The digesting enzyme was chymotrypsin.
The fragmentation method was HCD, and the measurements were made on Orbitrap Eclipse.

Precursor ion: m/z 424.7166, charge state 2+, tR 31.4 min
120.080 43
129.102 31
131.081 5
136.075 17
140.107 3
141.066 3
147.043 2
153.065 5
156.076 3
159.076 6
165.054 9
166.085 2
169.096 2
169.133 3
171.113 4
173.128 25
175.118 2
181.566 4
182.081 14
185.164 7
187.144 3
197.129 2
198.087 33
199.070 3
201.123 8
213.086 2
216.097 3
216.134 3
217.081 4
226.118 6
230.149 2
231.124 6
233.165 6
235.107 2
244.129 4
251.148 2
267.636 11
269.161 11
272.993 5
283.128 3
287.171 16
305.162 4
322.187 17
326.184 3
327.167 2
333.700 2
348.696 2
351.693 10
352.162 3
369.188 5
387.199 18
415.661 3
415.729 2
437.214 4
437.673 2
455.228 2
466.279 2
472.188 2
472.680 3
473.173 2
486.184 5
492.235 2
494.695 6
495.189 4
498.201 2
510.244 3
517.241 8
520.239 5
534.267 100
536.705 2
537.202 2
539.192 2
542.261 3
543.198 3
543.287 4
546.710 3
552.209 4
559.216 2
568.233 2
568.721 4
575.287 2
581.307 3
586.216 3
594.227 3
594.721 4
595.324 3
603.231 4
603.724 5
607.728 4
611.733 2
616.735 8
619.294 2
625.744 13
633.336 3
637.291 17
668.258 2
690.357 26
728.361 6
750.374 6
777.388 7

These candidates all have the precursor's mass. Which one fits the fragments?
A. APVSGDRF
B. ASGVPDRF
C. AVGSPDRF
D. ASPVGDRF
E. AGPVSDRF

B, that is, ASGVPDRF. Per candidate, the matched b and y ions number 5 for A, 10 for B, 7 for C, 6 for D and 5 for E.

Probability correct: 0.99
Peak identities: {"immonium F": 120.080, "a2": 131.081, "b2-H2O": 141.066, "b2": 159.076, "y1": 166.085, "b3-H2O": 198.087, "b3": 216.097, "int. SGV-H2O": 226.118, "int. SGV": 244.129, "y4^2+": 267.636, "y2-NH3": 305.162, "y2": 322.187, "int. PDR": 369.188, "y3": 437.214, "y4-NH3": 517.241, "y4": 534.267, "y5": 633.336, "y6": 690.357, "y7": 777.388}